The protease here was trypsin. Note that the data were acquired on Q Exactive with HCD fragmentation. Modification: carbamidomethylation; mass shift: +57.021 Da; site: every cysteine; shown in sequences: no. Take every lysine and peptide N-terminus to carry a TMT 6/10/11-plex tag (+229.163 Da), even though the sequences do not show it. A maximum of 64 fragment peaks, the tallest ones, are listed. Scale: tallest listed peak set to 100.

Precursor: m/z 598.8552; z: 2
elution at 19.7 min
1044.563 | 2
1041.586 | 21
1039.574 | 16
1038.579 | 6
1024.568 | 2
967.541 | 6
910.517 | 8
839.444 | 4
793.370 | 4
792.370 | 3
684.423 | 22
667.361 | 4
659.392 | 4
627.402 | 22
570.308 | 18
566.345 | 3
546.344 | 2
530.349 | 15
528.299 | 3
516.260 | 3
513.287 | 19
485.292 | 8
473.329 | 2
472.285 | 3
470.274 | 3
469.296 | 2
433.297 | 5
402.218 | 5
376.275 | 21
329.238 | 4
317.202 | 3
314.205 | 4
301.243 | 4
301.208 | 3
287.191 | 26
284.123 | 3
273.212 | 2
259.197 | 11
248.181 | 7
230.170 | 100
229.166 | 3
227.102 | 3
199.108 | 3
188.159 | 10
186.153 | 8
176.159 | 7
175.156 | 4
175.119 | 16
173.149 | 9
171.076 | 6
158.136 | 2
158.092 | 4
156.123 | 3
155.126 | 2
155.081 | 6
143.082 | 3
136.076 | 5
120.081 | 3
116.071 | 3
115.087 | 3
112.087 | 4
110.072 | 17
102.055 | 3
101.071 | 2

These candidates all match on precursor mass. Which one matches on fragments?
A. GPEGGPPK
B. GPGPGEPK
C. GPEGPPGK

Best fit: C

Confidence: 0.99
What each peak is: 102.055 imm E, 230.170 cleaved tag, 259.197 a1, 284.123 internal PEG, 287.191 b1, 314.205 y4^2, 376.275 y1, 433.297 y2, 485.292 a3, 513.287 b3, 530.349 y3, 570.308 b4, 627.402 y4, 667.361 b5, 684.423 y5, 910.517 y7